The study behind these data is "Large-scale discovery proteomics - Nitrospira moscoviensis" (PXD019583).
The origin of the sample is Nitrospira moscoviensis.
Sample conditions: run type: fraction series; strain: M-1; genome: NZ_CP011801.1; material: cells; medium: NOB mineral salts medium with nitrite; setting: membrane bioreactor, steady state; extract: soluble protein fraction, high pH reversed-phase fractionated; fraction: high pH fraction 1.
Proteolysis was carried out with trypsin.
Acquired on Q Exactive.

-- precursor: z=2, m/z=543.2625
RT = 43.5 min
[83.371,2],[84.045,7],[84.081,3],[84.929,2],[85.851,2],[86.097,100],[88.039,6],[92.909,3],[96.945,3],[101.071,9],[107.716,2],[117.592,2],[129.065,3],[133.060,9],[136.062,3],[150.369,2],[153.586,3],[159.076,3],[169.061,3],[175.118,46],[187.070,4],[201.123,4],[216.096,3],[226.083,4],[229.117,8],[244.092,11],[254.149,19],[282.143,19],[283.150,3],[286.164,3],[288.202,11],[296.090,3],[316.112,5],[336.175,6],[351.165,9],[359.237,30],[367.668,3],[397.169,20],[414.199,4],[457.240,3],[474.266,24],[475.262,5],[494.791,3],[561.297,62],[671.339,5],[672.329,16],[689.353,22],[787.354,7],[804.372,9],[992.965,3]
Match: (-17.03)-QGLDQSDAIR (prob. 99%)
Mods: cyclisation to pyroglutamate on the N-terminus | Elemental formula: C44H72N14O18 | Precursor error: -4.1 ppm | From protein: peptidylprolyl isomerase (NITMOv2_4628, A0A0K2GJH1) | Residues: 90-99 | Taxon: Nitrospira moscoviensis | Observed mass: 1084.510 Da | Residues whose order the peaks leave open: Q1-G2
Annotation:
m/z 84.045: a1
m/z 86.097: Imm-L/I
m/z 88.039: Imm-D
m/z 101.071: Imm-Q
m/z 159.076: internal-DA-CO
m/z 169.061: b2
m/z 175.118: y1
m/z 187.070: internal-DA
m/z 201.123: internal-LD-CO
m/z 216.096: internal-QS
m/z 229.117: internal-LD
m/z 244.092: internal-DQ
m/z 254.149: a3
m/z 282.143: b3
m/z 288.202: y2
m/z 336.175: y6-H2O^2
m/z 359.237: y3
m/z 397.169: b4
m/z 414.199: internal-GLDQ
m/z 457.240: y4-NH3
m/z 474.266: y4
m/z 561.297: y5
m/z 671.339: y6-H2O
m/z 672.329: y6-NH3
m/z 689.353: y6
m/z 787.354: y7-NH3
m/z 804.372: y7